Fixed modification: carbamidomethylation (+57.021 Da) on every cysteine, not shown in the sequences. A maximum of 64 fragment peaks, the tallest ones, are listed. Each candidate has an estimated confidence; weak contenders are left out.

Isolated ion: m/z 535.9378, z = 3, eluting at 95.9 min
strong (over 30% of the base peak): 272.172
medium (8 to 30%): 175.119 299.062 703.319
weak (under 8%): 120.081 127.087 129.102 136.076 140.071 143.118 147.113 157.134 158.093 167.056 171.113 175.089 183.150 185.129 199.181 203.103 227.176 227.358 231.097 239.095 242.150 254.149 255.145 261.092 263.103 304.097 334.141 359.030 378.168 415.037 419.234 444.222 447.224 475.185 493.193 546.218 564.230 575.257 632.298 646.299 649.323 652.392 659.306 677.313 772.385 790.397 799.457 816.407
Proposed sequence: TEFDAILLGAMGDPR, 0.99
Monoisotopic mass: 1604.7868 Da
Intensity explained: 82%
Cleavages seen: 12 of 14
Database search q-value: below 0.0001
Precursor neutral mass: 1604.792 Da
Order not fixed by the main ion series: T1-E2, G12-D13
Peak assignments: y1 (175.119), y2 (272.172), y4 (444.222), y5 (575.257), y6 (646.299), y7 (703.319), y8 (816.407), b2 (231.097), b3 (378.168), b4 (493.193), b5 (564.230), b6 (677.313), b7 (790.397), y1-NH3 (158.093), y2-NH3 (255.145), b4-H2O (475.185), b5-H2O (546.218), b6-H2O (659.306), b7-H2O (772.385), a2 (203.103), a6 (649.323), int LG-CO (143.118), int AI-CO (157.134), int LG (171.113), int AI (185.129), int IL-CO (199.181), int IL (227.176), int LGA (242.150), int FD (263.103), int MGD (304.097), int FDA (334.141), int FDAI (447.224), imm. F (120.081)

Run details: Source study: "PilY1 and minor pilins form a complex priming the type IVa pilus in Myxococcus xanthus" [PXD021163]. Taxon: Myxococcus xanthus DK 1622. The sample: strain: DK1622 derivative. Protein digestion was performed with trypsin. Spectra from Q Exactive.